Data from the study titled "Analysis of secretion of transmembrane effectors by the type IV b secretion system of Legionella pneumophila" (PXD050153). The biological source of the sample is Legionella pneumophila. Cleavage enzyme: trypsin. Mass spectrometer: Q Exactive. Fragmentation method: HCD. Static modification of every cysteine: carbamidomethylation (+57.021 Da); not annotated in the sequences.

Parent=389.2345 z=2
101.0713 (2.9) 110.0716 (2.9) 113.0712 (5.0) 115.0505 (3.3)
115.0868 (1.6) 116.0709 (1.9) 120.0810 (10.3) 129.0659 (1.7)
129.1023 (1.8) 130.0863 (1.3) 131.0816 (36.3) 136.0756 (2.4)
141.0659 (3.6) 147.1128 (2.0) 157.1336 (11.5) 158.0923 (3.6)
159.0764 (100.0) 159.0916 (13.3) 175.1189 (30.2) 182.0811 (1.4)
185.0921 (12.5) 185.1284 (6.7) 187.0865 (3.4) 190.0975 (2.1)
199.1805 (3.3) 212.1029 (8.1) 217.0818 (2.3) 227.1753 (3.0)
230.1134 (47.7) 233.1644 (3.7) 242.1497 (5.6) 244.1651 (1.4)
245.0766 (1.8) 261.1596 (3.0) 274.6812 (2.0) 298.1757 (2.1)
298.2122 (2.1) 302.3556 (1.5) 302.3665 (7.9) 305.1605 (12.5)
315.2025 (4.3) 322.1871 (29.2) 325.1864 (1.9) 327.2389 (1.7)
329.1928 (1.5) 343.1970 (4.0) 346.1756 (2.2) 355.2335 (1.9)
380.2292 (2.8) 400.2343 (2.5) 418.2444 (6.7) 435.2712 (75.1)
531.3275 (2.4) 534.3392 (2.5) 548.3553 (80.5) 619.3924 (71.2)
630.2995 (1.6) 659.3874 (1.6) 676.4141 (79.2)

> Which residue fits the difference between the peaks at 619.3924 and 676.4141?
Gap 57.0217: glycine (G), residue mass 57.0215.

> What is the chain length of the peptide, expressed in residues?
The peptide has 7 residues.

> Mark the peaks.
175.1189 is y1, 322.1871 is y2, 435.2712 is y3, 548.3553 is y4, 274.6812 is y4++, 619.3924 is y5, 676.4141 is y6, 159.0764 is b2, 230.1134 is b3, 343.1970 is b4, 158.0923 is y1-NH3, 305.1605 is y2-NH3, 418.2444 is y3-NH3, 531.3275 is y4-NH3, 659.3874 is y6-NH3, 141.0659 is b2-H2O, 212.1029 is b3-H2O, 325.1864 is b4-H2O, 131.0816 is a2, 315.2025 is a4, 380.2292 is p-H2O++, 101.0713 is int GA-CO, 129.0659 is int GA, 157.1336 is int AL-CO, 185.1284 is int AL, 199.1805 is int LL-CO, 227.1753 is int LL, 233.1644 is int LF-CO, 242.1497 is int GAL, 261.1596 is int LF, 298.2122 is int ALL, 355.2335 is int GALL, 120.0810 is immonium F

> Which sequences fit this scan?
TGALLFR
Reliability: 0.99

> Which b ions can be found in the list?
b2, b3 and b4.

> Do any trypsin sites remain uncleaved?
Zero missed sites.

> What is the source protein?
IcmB protein (icmB, Q6QG64), residues 458 to 464 (not unique: other genes encoding it, 4).